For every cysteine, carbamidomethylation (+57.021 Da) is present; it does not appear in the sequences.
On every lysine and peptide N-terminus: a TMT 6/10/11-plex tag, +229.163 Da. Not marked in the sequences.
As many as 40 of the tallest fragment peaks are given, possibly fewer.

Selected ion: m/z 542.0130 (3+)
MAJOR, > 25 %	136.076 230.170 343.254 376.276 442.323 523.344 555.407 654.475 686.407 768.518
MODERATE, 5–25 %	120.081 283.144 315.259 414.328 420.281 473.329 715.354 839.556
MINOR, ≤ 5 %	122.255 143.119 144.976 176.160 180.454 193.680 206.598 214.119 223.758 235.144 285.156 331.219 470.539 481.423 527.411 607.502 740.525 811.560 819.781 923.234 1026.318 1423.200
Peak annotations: 555.407 [b3]; 442.323 [b2]; 523.344 [y2]; 376.276 [y1]; 654.475 [b4]; 136.076 [immonium Y]; 768.518 [b5]; 230.170 [whole tag]; 686.407 [y3]; 343.254 [b1]; 839.556 [b6]; 120.081 [immonium F]; 315.259 [a1]; 414.328 [a2]; 527.411 [a3]; 214.119 [int(VN)]; 811.560 [a6]; 285.156 [int(VNA)]; 740.525 [a5]
Leading candidate: LVLVNAVYFK
Confidence: almost certain, 99%
PTMs: only the fixed ones | Formula: C74[13C]8H132N14[15N]2O17 | Mass error: +0.4 ppm | Share of listed intensity explained: 90% | Neutral mass: 1623.017 Da | Order not fixed by the main ion series: none

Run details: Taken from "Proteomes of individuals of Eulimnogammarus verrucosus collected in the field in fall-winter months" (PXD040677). Sample details: organism: Eulimnogammarus verrucosus; material: whole body; setting: lake littoral, field collected. The digest was prepared with trypsin. Mass spectrometer: Q Exactive HF. Charge deconvolution was applied to those fragments whose charge was readable.